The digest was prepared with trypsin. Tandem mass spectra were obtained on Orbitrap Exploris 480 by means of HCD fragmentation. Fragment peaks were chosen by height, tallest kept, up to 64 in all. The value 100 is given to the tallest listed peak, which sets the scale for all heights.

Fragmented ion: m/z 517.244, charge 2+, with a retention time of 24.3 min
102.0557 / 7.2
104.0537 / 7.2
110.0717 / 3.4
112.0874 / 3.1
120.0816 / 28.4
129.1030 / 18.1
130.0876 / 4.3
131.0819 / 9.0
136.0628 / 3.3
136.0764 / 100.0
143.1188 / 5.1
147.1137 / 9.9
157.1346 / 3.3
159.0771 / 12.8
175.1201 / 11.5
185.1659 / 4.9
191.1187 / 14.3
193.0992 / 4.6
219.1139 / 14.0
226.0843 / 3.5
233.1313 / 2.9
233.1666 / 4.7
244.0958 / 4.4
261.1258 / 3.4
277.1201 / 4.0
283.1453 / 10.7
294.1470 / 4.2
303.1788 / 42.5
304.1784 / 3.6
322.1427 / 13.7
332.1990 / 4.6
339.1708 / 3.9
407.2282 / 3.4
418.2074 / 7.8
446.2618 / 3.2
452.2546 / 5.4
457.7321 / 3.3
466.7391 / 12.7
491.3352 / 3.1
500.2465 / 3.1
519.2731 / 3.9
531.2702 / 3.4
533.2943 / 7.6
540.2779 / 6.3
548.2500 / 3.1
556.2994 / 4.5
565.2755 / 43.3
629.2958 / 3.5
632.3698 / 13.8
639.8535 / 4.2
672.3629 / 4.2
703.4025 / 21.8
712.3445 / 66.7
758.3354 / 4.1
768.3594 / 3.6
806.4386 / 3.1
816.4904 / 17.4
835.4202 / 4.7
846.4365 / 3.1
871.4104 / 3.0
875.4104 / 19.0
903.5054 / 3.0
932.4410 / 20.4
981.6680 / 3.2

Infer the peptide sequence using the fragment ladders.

Since the precursor at m/z 517.244 has charge 2+, its neutral mass is 1032.473 Da.

y ladder (C-terminus first), start = water + proton (19.018):
y1 175.1201: +156.1023 = R
y2 303.1788: +128.0587 = Q
y3 418.2074: +115.0286 = D
y4 565.2755: +147.0681 = F
y5 712.3445: +147.0690 = F
y6 875.4104: +163.0659 = Y
y7 932.4410: +57.0306 = G
From: last y ion; to: whole peptide (MH+); difference: 101.04 = T

b series, read from the N-terminus, starting from a proton (1.007):
b2 159.0771: +158.0698 = a gap that fits A + S, or G + T (order open)
b3 322.1427: +163.0656 = Y

We match the spectrum to TGYFFDQR, calculated mass 1032.466 Da.

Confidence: confident, 99%
Assigned peaks: 175.1201: y1+, 303.1788: y2+, 418.2074: y3+, 565.2755: y4+, 283.1453: y4++, 712.3445: y5+, 875.4104: y6+, 932.4410: y7+, 159.0771: b2+, 322.1427: b3+, 548.2500: y4-NH3+, 131.0819: a2+, 294.1470: a3+, 244.0958: internal DQ, 112.0874: Imm-R-NH3, 120.0816: Imm-F, 136.0764: Imm-Y
Further peaks fit a co-eluting peptide: AFLAVSGIEK [z=2] - 147.1137: y1+, 219.1139: b2+, 332.1990: b3+, 446.2618: y4+, 533.2943: y5+, 632.3698: y6+, 703.4025: y7+, 816.4904: y8+